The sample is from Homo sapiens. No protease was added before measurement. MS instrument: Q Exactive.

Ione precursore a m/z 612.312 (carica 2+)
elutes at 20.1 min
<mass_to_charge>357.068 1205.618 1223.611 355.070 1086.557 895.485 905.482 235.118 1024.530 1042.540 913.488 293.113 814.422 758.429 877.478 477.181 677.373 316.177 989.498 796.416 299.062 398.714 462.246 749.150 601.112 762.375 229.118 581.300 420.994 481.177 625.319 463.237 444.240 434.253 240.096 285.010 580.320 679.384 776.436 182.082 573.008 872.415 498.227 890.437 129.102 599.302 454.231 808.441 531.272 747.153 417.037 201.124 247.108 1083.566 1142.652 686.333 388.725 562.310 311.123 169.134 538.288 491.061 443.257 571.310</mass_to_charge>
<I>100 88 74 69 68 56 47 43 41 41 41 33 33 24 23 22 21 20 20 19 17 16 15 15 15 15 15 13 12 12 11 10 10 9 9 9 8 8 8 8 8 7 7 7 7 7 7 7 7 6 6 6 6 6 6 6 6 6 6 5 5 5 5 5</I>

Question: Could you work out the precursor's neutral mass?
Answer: With 1.00728 as the proton mass, (m/z − 1.00728) × 2 = 1222.609 Da.

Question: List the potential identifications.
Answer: HPVQHSKVEY
Match confidence: 0.99
Other possibilities: n/a

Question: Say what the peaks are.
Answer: 182.08 [y1] | 201.12 [int(VE-CO)] | 229.12 [int(VE)] | 235.12 [b2] | 293.11 [y2-H2O] | 311.12 [y2] | 316.18 [b3-H2O] | 398.71 [b7-H2O++] | 434.25 [a4] | 444.24 [b4-H2O] | 462.25 [b4] | 538.29 [y4] | 571.31 [a5] | 581.30 [b5-H2O] | 599.30 [b5] | 625.32 [y5] | 677.37 [int(PVQHSK)] | 686.33 [b6] | 762.38 [y6] | 796.42 [b7-H2O] | 814.42 [b7] | 872.42 [y7-H2O] | 890.44 [y7] | 895.49 [b8-H2O] | 913.49 [b8] | 989.50 [y8] | 1024.53 [b9-H2O] | 1042.54 [b9] | 1086.56 [y9] | 1223.61 [p]